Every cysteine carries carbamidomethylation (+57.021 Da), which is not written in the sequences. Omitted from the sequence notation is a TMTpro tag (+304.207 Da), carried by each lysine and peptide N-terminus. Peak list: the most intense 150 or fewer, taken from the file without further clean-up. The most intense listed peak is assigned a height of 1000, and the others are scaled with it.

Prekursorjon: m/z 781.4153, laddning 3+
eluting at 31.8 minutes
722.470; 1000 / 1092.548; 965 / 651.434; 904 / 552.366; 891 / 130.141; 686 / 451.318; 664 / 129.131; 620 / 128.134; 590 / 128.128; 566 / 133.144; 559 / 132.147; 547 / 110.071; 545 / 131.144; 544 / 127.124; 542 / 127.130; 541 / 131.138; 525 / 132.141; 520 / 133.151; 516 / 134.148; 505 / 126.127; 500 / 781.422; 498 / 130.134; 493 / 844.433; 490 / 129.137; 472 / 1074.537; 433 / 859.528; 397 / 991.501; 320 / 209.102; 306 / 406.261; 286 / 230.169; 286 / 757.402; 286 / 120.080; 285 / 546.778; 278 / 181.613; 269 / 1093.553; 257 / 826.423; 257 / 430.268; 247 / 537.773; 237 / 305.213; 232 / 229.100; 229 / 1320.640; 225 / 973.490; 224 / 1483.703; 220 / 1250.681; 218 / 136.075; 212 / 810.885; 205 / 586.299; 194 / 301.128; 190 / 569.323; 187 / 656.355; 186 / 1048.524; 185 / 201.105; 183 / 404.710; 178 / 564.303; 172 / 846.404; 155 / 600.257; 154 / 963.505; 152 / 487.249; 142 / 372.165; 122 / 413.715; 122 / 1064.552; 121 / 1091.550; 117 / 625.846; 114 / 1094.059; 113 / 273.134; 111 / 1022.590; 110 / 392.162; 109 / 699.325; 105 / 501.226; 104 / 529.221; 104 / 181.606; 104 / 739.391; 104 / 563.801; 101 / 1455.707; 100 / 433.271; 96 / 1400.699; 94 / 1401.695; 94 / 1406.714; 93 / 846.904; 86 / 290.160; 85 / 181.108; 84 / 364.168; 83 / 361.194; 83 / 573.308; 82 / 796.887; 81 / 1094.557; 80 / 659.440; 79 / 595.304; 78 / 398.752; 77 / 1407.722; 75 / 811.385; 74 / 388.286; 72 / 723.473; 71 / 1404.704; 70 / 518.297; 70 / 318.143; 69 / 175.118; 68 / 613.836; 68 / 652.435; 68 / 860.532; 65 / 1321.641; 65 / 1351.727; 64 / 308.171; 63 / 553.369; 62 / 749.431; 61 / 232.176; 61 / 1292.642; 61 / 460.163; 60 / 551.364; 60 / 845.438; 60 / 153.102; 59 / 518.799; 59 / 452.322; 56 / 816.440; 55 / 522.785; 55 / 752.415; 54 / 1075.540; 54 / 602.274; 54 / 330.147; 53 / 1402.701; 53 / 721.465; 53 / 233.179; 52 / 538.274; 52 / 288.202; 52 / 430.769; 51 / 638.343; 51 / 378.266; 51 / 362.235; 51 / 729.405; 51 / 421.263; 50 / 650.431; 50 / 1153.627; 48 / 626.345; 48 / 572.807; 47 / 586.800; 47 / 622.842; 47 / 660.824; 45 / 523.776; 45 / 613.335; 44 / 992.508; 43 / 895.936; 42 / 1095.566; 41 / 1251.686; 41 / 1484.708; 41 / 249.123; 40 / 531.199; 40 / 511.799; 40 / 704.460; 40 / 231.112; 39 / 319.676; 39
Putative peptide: TYSTSFTPMYHAVTK
ID confidence: confident
Modifications: only the fixed ones
Mass error: -1.4 ppm
Explained intensity: 80%
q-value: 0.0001
Species: Homo sapiens
Residues whose order the peaks leave open: none
Peak identities: 451.318 is y1 +K, 552.366 is y2 +T, 651.434 is y3 +V, 722.470 is y4 +A, 859.528 is y5 +H, 430.268 is y5++, 1022.590 is y6 +Y, 511.799 is y6++, 1153.627 is y7 +M, 1250.681 is y8 +P, 625.846 is y8++, 1351.727 is y9 +T, 406.261 is b1 +T, 569.323 is b2 +Y, 656.355 is b3 +S, 757.402 is b4 +T, 844.433 is b5 +S, 991.501 is b6 +F, 1092.548 is b7 +T, 1320.640 is b9 +PM, 1483.703 is b10 +Y, 810.885 is b11++ +H, 846.404 is b12++ +A, 895.936 is b13++ +V, 704.460 is y4-H2O, 421.263 is y5-H2O++, 638.343 is b3-H2O, 739.391 is b4-H2O, 826.423 is b5-H2O, 973.490 is b6-H2O, 1074.537 is b7-H2O, 378.266 is a1, 729.405 is a4, 816.440 is a5, 963.505 is a6, 1064.552 is a7, 1292.642 is a9, 1455.707 is a10, 181.108 is internal-HA-CO, 201.105 is internal-PM-CO, 209.102 is internal-HA, 229.100 is internal-PM, 231.112 is internal-FT-H2O, 249.123 is internal-FT, 273.134 is internal-YH-CO, 301.128 is internal-YH, 308.171 is internal-HAV, 330.147 is internal-TPM, 372.165 is internal-YHA, 392.162 is internal-PMY, 529.221 is internal-PMYH, 600.257 is internal-PMYHA, 699.325 is internal-PMYHAV, 110.071 is immonium H, 120.080 is immonium F, 136.075 is immonium Y, 305.213 is intact tag, 126.127 is reporter, 127.124 is reporter, 127.130 is reporter, 128.128 is reporter, 128.134 is reporter, 129.131 is reporter, 129.137 is reporter, 130.134 is reporter, 130.141 is reporter, 131.138 is reporter, 131.144 is reporter, 132.141 is reporter, 132.147 is reporter, 133.144 is reporter, 133.151 is reporter, 134.148 is reporter, 430.769 is y5++ M+1, 452.322 is y1 M+1, 553.369 is y2 M+1, 626.345 is y8++ M+1, 652.435 is y3 M+1, 723.473 is y4 M+1, 811.385 is b11++ M+1, 845.438 is b5 M+1, 846.904 is b12++ M+1, 860.532 is y5 M+1, 992.508 is b6 M+1, 1075.540 is b7-H2O M+1, 1093.553 is b7 M+1, 1094.557 is b7 M+2, 1095.566 is b7 M+3, 1251.686 is y8 M+1, 1321.641 is b9 M+1, 1484.708 is b10 M+1

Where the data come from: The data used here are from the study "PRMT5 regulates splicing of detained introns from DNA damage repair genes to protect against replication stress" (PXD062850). Source species: Homo sapiens. Sample conditions: material: Merkel cell carcinoma cells. Proteolysis: trypsin. These are HCD spectra acquired on Orbitrap Eclipse.